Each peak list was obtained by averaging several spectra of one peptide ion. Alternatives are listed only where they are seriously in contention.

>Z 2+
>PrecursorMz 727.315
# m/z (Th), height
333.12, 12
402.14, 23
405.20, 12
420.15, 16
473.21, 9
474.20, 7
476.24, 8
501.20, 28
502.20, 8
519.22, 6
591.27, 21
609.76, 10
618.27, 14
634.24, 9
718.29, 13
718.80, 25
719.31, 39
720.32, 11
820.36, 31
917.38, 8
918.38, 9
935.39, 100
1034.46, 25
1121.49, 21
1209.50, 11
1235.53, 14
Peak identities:
333.12: b3
402.14: b4-H2O
405.20: y4
420.15: b4
476.24: y5
501.20: b5-H2O
502.20: b5-H2O 13C
519.22: b5
591.27: y6
609.76: y12-NH3²⁺
618.27: y12²⁺
634.24: b6
718.29: parent-H2O²⁺
718.80: parent-NH3²⁺
719.31: parent-NH3²⁺ 13C
820.36: y8
917.38: y9-H2O
918.38: y9-NH3
935.39: y9
1034.46: y10
1121.49: y11
1235.53: y12
Assignment: SMNSVDTQDASGNK [0.99]
Calculated mass: 1452.6151 Da
Stretches of unproven order: S1-M2, T7-Q8, S11-K14

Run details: Source organism: Zea mays. The fragmentation method was CID.